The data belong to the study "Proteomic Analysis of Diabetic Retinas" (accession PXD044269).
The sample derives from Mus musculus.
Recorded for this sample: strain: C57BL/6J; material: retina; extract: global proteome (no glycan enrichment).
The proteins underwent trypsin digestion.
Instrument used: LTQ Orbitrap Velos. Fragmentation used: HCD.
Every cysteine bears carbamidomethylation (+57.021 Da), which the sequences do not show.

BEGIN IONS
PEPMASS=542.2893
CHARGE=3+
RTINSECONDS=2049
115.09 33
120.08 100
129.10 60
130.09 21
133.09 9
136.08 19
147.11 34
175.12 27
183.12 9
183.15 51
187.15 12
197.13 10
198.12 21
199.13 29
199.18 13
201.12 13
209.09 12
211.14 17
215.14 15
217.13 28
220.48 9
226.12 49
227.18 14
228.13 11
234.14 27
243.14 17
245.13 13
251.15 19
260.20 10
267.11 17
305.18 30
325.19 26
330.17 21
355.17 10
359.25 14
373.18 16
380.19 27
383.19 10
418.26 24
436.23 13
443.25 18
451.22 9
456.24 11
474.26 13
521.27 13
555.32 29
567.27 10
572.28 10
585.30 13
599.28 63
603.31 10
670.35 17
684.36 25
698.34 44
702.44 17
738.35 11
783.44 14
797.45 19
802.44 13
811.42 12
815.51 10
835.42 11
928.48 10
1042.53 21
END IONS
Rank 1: FPQPLNMLEHLASK (99%)
Modified residues: none; Elemental formula: C74H117N19O20S; Mass error: +1.1 ppm; Bonds covered: 11 of 13; Protein: Neutral alpha-glucosidase AB (Ganab, Q8BHN3); Protein positions: 446-459; Organism: Mus musculus
Assignments:
120.08,imm. F
129.10,y1-H2O
130.09,y1-NH3
147.11,y1
201.12,y4-NH3(2+)
217.13,a2
234.14,y2
245.13,b2
305.18,y3
325.19,internal-PLN
355.17,b3-H2O
373.18,b3
418.26,y4
456.24,y8-NH3(2+)
555.32,y5
684.36,y6
797.45,y7
928.48,y8
1042.53,y9